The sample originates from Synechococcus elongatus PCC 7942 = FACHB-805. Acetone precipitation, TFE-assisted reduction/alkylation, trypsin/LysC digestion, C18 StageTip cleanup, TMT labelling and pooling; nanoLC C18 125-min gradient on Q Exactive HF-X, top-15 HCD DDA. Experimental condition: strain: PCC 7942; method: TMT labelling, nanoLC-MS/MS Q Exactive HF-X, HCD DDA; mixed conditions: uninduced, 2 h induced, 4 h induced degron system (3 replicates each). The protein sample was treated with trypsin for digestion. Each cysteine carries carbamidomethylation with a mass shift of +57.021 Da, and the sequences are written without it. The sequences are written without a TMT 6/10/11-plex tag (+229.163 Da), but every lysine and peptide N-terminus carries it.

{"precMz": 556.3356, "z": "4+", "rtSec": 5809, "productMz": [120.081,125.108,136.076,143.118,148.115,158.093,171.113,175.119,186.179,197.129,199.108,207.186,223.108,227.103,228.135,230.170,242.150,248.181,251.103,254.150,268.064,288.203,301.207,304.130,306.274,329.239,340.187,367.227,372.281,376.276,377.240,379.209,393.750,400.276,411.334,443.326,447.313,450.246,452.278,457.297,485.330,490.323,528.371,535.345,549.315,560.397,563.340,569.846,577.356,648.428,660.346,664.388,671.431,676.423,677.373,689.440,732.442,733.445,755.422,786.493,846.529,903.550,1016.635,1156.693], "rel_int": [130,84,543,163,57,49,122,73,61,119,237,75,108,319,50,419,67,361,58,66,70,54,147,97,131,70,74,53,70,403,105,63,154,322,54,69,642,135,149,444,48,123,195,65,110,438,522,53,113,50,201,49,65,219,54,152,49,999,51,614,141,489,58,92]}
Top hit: AVYLGIGLASYVPELAK
Chance of being right: 99%
Could also be: -
Formula: C100[13C]8H174N20[15N]2O27; Precursor mass error: +0.2 ppm; Intensity explained: 69%; Backbone bonds with an ion: 13 of 16; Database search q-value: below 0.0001; Species: Synechococcus elongatus; Neutral mass: 2221.313 Da
Assignments: 136.076 -> imm. Y, 143.118 -> int. LG-CO, 171.113 -> int. LG, 197.129 -> int. VP, 199.108 -> int. PE-CO, 223.108 -> int. SY-CO, 227.103 -> int. PE, 228.135 -> int. GIG, 230.170 -> tag ion, 242.150 -> int. GLA, 251.103 -> int. SY, 301.207 -> b1, 340.187 -> int. PEL, 372.281 -> a2, 376.276 -> y1, 393.750 -> y5(2+), 400.276 -> b2, 447.313 -> y2, 535.345 -> a3, 560.397 -> y3, 563.340 -> b3, 648.428 -> a4, 671.431 -> y4-H2O, 676.423 -> b4, 689.440 -> y4, 733.445 -> b5, 786.493 -> y5, 846.529 -> b6, 903.550 -> b7, 1016.635 -> b8, 1156.693 -> b10-H2O